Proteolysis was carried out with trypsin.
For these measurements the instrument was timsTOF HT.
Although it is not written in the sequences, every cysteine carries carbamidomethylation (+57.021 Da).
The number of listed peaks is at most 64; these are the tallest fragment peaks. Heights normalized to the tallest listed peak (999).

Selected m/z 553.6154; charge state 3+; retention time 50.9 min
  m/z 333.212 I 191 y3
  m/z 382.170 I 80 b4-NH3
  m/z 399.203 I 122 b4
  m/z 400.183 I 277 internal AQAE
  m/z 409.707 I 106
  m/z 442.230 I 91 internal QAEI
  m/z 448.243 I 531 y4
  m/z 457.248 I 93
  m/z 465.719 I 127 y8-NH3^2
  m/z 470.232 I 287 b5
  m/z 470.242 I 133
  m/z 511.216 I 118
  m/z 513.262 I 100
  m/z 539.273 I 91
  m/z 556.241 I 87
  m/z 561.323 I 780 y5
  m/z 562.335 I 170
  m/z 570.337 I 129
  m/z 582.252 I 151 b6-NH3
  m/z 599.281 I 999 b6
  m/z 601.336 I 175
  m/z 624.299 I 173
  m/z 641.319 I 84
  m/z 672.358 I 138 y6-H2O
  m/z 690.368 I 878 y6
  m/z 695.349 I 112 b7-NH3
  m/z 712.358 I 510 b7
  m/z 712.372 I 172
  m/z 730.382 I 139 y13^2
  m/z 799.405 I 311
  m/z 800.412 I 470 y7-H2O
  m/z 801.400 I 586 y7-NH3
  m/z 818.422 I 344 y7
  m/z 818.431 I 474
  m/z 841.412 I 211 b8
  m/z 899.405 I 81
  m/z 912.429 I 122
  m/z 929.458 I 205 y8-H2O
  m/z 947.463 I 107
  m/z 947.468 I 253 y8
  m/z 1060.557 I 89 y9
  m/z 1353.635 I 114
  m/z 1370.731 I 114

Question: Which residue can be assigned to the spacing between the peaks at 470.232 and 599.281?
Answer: The residue mass of glutamate (E) is 129.043, which matches the gap of 129.049.

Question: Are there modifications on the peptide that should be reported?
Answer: Yes, the peptide carries deamidation on N12.

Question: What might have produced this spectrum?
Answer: AQAQAEIEQELN[+0.9840]SVK, probability 99%

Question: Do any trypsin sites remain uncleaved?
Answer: None were missed.

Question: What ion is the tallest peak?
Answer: The peak at m/z 599.281 is b6: the first 6 residues (AQAQAE), charge 1+.

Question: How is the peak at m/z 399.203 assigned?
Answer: At m/z 399.203: b4, corresponding to the first 4 residues (AQAQ), charge 1+.

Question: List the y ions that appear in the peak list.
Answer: y3, y4, y5, y6, y7, y8, y9 and y13.